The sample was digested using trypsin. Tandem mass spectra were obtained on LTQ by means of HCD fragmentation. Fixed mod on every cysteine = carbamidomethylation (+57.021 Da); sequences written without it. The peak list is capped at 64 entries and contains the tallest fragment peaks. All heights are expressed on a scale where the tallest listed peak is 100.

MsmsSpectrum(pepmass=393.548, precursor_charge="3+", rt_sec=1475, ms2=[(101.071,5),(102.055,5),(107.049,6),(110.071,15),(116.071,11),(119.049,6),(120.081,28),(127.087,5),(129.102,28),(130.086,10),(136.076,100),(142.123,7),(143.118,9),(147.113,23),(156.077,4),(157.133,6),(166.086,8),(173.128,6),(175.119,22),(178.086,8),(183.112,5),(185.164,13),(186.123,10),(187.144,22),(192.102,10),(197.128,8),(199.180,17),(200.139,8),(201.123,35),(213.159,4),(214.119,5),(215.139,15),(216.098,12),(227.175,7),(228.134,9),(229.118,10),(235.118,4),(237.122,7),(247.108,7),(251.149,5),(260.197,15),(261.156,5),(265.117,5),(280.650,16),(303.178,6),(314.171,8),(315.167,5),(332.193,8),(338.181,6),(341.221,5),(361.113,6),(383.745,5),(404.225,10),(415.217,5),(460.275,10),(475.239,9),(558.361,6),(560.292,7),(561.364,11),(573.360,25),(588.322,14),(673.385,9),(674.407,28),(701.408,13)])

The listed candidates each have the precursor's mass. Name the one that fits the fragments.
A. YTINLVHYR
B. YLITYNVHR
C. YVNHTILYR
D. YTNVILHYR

Choice D (YTNVILHYR). In terms of matched b and y ions, the counts are 4 for A, 1 for B, 2 for C and 6 for D.

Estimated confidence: 0.99
Ion assignments: 136.076 -> imm Y; 175.119 -> y1; 110.071 -> imm H; 588.322 -> y4; 701.408 -> y5; 475.239 -> y3; 247.108 -> b2-H2O; 237.122 -> a2; 338.181 -> y2; 265.117 -> b2; 315.167 -> internal TNV